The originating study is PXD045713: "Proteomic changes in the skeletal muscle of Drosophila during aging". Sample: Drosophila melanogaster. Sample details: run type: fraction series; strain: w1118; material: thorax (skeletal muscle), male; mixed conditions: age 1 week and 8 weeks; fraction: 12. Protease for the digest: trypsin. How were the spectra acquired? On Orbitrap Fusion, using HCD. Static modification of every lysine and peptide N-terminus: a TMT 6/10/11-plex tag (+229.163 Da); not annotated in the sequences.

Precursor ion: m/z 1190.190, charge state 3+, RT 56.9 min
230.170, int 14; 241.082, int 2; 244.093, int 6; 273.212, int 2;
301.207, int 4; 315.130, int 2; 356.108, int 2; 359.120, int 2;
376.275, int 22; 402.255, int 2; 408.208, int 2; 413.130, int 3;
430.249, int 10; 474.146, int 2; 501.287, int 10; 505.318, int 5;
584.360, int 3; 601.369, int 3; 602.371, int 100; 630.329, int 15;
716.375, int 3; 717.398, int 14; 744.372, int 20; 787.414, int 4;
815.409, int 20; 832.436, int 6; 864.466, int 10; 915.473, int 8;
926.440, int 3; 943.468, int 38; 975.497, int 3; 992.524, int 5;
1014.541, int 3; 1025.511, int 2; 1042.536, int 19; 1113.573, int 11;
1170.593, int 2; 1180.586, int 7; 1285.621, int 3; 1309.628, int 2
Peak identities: [(376.275, "y1 +K"), (505.318, "y2 +E"), (602.371, "y3 +P"), (717.398, "y4 +D"), (864.466, "y5 +F"), (992.524, "y6 +Q"), (1180.586, "y8 +GM"), (1309.628, "y9 +E"), (301.207, "b1 +A"), (430.249, "b2 +E"), (501.287, "b3 +A"), (630.329, "b4 +E"), (744.372, "b5 +N"), (815.409, "b6 +A"), (943.468, "b7 +Q"), (1042.536, "b8 +V"), (1113.573, "b9 +A"), (1170.593, "b10 +G"), (1285.621, "b11 +D"), (584.360, "y3-H2O"), (975.497, "y6-NH3"), (926.440, "b7-NH3"), (1025.511, "b8-NH3"), (273.212, "a1"), (402.255, "a2"), (716.375, "a5"), (787.414, "a6"), (915.473, "a7"), (1014.541, "a8"), (244.093, "EN internal"), (315.130, "AEN internal"), (359.120, "AGDD internal"), (230.170, "whole tag")]
What it could be:
  AEAENAQVAGDDDEEDGADQEGMQFDPEK | confident
Modified residues: only the fixed ones
Explained intensity: 95%
Taxon: Drosophila melanogaster
Precursor neutral mass: 3567.548 Da
Residues whose order the peaks leave open: D12-Q20, G22-M23